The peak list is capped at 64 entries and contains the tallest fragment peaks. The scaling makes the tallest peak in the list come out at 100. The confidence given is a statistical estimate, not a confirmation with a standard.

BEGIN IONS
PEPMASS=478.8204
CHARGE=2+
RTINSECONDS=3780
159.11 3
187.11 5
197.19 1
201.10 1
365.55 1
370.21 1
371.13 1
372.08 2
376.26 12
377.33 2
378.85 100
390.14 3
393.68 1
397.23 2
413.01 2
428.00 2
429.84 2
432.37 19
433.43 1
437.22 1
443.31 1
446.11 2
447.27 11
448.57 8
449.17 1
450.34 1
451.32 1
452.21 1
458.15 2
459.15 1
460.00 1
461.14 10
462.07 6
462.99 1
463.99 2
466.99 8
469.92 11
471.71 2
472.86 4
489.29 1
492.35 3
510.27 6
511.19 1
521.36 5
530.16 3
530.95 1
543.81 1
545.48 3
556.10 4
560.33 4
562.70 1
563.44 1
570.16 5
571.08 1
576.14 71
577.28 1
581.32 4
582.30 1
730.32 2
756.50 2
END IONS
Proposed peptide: SIPVLAK[TMT6plex] [probable]
PTMs: a TMT 6/10/11-plex tag on K7
Precursor error: -0.7 ppm
Intensity explained: 44%
Bonds covered: 4 of 6
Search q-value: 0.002
Neutral mass: 955.626 Da
Residues the ladder does not order: S1-I2, P3-V4
Fragment assignments: y1 376.26 | y2 447.27 | y3 560.33 | y5 756.50 | y5^2 378.85 | b4 397.23 | b5 510.27 | b6 581.32 | b5-H2O 492.35 | parent-H2O^2 469.92 | y1 isotope 377.33 | b5 isotope 511.19 | b6 isotope 582.30

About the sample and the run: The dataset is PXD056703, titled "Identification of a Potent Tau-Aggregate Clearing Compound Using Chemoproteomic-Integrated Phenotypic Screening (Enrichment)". In terms of species, the sample is from Homo sapiens. Chemoproteomic target identification for a tau-aggregate clearing compound: SH-SY5Y cells were treated with photoaffinity/alkyne probe compounds with or without excess competitor compound, and probe-labelled proteins were enriched and quantified by TMT multiplexing. The study aims to find the protein targets (e.g. ER thioredoxin-domain proteins) that mediate tau aggregate clearance. The sample was digested using trypsin. Instrument: Orbitrap Fusion Lumos (fragmentation by CID). Fragment masses are of low resolution, good to about 0.5 m/z.